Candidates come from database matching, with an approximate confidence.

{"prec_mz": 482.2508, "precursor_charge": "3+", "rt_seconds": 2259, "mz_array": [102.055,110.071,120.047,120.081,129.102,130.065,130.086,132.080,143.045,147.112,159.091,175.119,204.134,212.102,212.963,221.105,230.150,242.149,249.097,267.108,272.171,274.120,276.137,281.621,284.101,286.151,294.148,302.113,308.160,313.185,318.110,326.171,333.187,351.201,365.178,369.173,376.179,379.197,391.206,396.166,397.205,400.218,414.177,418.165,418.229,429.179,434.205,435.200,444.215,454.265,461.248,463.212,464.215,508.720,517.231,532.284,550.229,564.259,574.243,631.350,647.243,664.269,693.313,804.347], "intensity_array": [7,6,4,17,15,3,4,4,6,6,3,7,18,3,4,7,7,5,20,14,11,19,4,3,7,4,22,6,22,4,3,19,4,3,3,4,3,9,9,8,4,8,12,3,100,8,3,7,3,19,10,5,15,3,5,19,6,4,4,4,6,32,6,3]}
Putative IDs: {"LQAVSADEVAQTGR": 0.90}
PTMs: none | Elemental formula: C59H101N19O23 | Matched intensity: 10% | Backbone bonds with an ion: 7 of 13 | Order not fixed by the main ion series: L1-Q2, V4-E8, T12-G13
Annotated peaks:
immonium E: 102.055
y1: 175.119
b2: 242.149
b3: 313.185
y3: 333.187
y4-NH3: 444.215
y4: 461.248
y5: 532.284
y6: 631.350

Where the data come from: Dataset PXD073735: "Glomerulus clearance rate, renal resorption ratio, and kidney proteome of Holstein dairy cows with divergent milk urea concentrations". The sample originates from Bos taurus. Sample details: strain: German Holstein; material: kidney cortex and medulla; medium: total mixed ration, 15% crude protein. Cleaved with trypsin. MS used: Q Exactive HF.